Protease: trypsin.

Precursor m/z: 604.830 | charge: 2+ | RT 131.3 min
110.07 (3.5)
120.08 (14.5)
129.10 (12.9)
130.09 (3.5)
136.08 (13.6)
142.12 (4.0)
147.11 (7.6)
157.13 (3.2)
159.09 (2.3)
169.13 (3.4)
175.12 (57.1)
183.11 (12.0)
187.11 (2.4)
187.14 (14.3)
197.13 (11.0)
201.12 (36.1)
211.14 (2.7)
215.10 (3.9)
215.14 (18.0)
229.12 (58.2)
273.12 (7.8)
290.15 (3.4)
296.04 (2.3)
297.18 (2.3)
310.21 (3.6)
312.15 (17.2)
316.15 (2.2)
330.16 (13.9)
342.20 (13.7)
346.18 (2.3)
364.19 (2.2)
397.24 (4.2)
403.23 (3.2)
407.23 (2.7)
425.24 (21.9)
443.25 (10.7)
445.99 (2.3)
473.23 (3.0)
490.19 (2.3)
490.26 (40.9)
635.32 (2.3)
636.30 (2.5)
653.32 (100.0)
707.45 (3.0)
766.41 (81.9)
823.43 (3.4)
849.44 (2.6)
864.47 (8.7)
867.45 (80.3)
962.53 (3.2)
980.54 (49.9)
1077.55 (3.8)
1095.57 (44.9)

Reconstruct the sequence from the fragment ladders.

In neutral form, the 2+ precursor at m/z 604.830 has a mass of 1207.645 Da.

The y series is read from the C-terminus and starts from water plus a proton (19.018):
y1 175.12: +156.10 = R
y2 290.15: +115.03 = D
y3 403.23: +113.08 = L/I
y4 490.26: +87.03 = S
y5 653.32: +163.06 = Y
y6 766.41: +113.09 = L/I
y7 867.45: +101.04 = T
y8 980.54: +113.09 = L/I
y9 1095.57: +115.03 = D
Gap between the last y ion and the whole peptide (MH+): 113.08 = L/I

b series | from N-terminus | start H+ (1.007):
b2 229.12: +228.11 = possibly D + L/I, or E + V, or M + P
b3 342.20: +113.08 = L/I
b4 443.25: +101.05 = T

Peptide: IDLTLYSLDR | calculated mass: 1207.645 Da. Note that the steps do not separate L from I.

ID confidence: 99%
Fragment annotation: 136.08 -> Y immonium | 175.12 -> y1 | 187.14 -> internal LT-CO | 197.13 -> internal LT-H2O | 201.12 -> a2 | 215.14 -> internal LT | 229.12 -> b2 | 273.12 -> y2-NH3 | 290.15 -> y2 | 312.15 -> internal DLT-H2O | 316.15 -> internal SLD | 330.16 -> internal DLT | 342.20 -> b3 | 346.18 -> internal LYS-H2O | 364.19 -> internal LYS | 403.23 -> y3 | 425.24 -> b4-H2O | 443.25 -> b4 | 473.23 -> y4-NH3 | 490.26 -> y4 | 635.32 -> y5-H2O | 636.30 -> y5-NH3 | 653.32 -> y5 | 766.41 -> y6 | 849.44 -> y7-H2O | 867.45 -> y7 | 962.53 -> y8-H2O | 980.54 -> y8 | 1077.55 -> y9-H2O | 1095.57 -> y9